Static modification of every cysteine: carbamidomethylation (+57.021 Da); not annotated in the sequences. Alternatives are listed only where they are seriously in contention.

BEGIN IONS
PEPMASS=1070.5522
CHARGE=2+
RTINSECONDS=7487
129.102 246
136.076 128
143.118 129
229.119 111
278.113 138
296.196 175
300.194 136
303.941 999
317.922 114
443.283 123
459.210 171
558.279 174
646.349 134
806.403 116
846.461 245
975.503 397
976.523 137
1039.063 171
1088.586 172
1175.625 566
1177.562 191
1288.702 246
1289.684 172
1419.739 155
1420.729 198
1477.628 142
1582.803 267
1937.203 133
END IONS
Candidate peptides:
#1 TVEEVYMLSIESLAEVTAR, 0.99
Modified residues: none
Elemental formula: C93H154N22O33S
Matched intensity: 41%
Cleavages seen: 9 of 18
Protein: Protein Noxp20 (Fam114a1, Q9D281)
Location: 440-458
Measured neutral mass: 2139.090 Da
Matched peaks: 136.08 -> Imm-Y, 459.21 -> b4, 646.35 -> y6, 846.46 -> y8, 975.50 -> y9, 1088.59 -> y10, 1175.63 -> y11, 1288.70 -> y12, 1419.74 -> y13, 1582.80 -> y14

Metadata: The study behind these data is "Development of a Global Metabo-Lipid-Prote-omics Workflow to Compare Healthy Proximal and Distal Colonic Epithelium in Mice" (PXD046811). The specimen is from Mus musculus. The sample: genotype: wild type; health: healthy. Digestion: trypsin. Tandem mass spectra were obtained on Q Exactive HF-X by means of HCD fragmentation.